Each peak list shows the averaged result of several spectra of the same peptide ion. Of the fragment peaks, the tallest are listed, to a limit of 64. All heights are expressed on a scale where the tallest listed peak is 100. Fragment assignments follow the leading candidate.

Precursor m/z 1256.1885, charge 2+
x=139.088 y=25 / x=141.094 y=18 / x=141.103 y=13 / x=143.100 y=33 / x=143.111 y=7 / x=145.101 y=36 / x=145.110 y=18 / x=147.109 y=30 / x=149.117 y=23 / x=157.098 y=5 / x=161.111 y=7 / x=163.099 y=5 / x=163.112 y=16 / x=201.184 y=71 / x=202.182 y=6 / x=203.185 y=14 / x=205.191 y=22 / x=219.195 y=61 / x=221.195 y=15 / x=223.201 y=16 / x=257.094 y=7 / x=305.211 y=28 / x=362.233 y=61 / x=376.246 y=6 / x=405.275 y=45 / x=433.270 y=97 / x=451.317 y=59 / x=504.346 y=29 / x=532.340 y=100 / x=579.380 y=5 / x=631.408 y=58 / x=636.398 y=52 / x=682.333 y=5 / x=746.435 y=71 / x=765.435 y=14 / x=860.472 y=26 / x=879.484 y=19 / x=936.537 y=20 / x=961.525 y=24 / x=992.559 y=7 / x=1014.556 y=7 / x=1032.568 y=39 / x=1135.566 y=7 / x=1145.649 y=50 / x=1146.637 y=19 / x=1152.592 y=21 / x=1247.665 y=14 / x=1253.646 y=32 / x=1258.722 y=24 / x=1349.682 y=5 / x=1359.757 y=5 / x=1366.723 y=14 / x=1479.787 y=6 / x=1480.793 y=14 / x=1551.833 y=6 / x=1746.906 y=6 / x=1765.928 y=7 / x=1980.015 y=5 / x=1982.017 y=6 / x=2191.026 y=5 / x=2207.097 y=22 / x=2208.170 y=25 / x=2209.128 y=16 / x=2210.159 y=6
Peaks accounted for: y1 451.317, y2 579.380, y3 636.398, y4 765.435, y5 879.484, y6 992.559, y7 1152.592, y8 1253.646, y9 1366.723, y10 1479.787, y13 1765.928, y15 1980.015, b1 362.233, b2 433.270, b3 532.340, b4 631.408, b5 746.435, b6 860.472, b7 961.525, b8 1032.568, b9 1145.649, b10 1258.722, b11 1359.757, b14 1746.906, y7-NH3 1135.566, y9-NH3 1349.682, b8-H2O 1014.556, a2 405.275, a3 504.346, parent-NH3(2+) 1247.665, whole tag 305.211, b9+i 1146.637
Proposed peptides:
1) [iTRAQ8plex]-GAVVDNTALLTC[Carbamidomethyl]LNEGQK[iTRAQ8plex], 99%
Mods: an iTRAQ 8-plex tag on the N-terminus, carbamidomethylation on C12 and an iTRAQ 8-plex tag on K18 | Theoretical neutral mass: 2510.3624 Da | Bonds covered: 17 of 17 | Organism: Escherichia coli | Residues the ladder does not order: none

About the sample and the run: The sample was obtained from Escherichia coli. Method used for fragmentation: HCD.